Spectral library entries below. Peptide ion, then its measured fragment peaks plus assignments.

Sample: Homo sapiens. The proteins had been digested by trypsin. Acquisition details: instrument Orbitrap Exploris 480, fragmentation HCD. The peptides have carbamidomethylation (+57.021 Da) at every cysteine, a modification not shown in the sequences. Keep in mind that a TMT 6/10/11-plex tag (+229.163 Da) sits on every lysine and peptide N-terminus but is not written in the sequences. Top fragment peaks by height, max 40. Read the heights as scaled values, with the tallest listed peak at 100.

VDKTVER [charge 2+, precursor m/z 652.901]
(112.087, 6) (imm. R-NH3)
(155.126, 10)
(158.136, 6)
(173.149, 6)
(175.119, 60) (y1)
(230.170, 35) (tag ion)
(248.180, 7)
(301.242, 8) (a1)
(329.238, 9) (b1)
(431.271, 49) (y5^2)
(444.265, 33) (b2)
(487.327, 7)
(501.321, 10) (b5^2)
(504.278, 7) (y4)
(565.843, 21) (b6^2)
(574.346, 12)
(574.849, 38)
(575.844, 9)
(622.883, 50)
(630.888, 18)
(643.892, 29) (parent-H2O^2)
(644.389, 100) (parent-NH3^2)
(801.522, 7) (b3)
(844.518, 8)
(861.533, 37) (y5)
(902.584, 7)
(959.528, 8) (y6-NH3)
(976.562, 21) (y6)
(1001.639, 9) (b5)
(1075.633, 14)
(1089.646, 7)
(1090.642, 7)
(1102.678, 9)
(1129.649, 18)
(1130.670, 42)
(1132.651, 26)
(1146.670, 41)
(1147.670, 80)
(1149.676, 75)
(1150.676, 88)
Estimated probability: 0.99

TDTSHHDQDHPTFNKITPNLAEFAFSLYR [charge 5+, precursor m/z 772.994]
(110.071, 43) (imm. H)
(120.081, 100) (imm. F)
(175.119, 14) (y1)
(212.103, 18) (int(PN))
(230.170, 25) (tag ion)
(248.181, 9)
(325.187, 9) (int(PNL))
(376.275, 13)
(446.245, 14) (b2)
(512.239, 9) (b7^2)
(538.297, 33) (y4)
(555.776, 12)
(556.028, 12)
(584.297, 11)
(584.549, 9)
(604.807, 10)
(605.059, 15)
(609.310, 14)
(609.560, 14)
(633.780, 32) (b9^2)
(662.330, 12)
(685.367, 53) (y5)
(688.311, 26)
(702.308, 35) (b10^2)
(741.460, 13)
(756.403, 48) (y6)
(771.384, 20) (b5)
(778.397, 17) (b16^3)
(806.075, 12)
(812.080, 22) (b17^3)
(882.444, 31) (b19^3)
(903.470, 39) (y7)
(920.139, 10) (b20^3)
(943.811, 9) (b21^3)
(986.831, 12) (b22^3)
(987.478, 11)
(1023.465, 10) (b7)
(1032.513, 35) (y8)
(1103.554, 20) (y9)
(1266.558, 11) (b9)
Estimated probability: 0.99

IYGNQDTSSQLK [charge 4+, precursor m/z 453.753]
(110.071, 13)
(112.076, 3)
(119.049, 3)
(120.081, 8)
(136.076, 36) (imm. Y)
(171.077, 4) (int(TS-H2O))
(172.073, 5) (int(GN))
(175.119, 6)
(189.087, 4) (int(TS))
(197.128, 4)
(199.072, 4) (int(DT-H2O))
(216.098, 3) (int(SQ))
(217.081, 3) (int(DT))
(226.082, 4)
(227.848, 3)
(230.170, 46) (tag ion)
(247.198, 3)
(248.180, 17)
(315.259, 12) (a1)
(329.239, 4)
(343.254, 37) (b1)
(376.276, 100) (y1)
(381.106, 6)
(473.330, 3)
(478.324, 5) (a2)
(485.229, 4)
(489.359, 43) (y2)
(506.319, 32) (b2)
(562.322, 3)
(563.338, 27) (b3)
(580.367, 6)
(600.392, 15) (y3-NH3)
(617.419, 5) (y3)
(649.384, 5) (a4)
(677.381, 17) (b4)
(704.454, 3) (y4)
(752.416, 3)
(805.441, 4) (b5)
(903.439, 4) (b6-NH3)
(920.468, 7) (b6)
Estimated probability: 0.99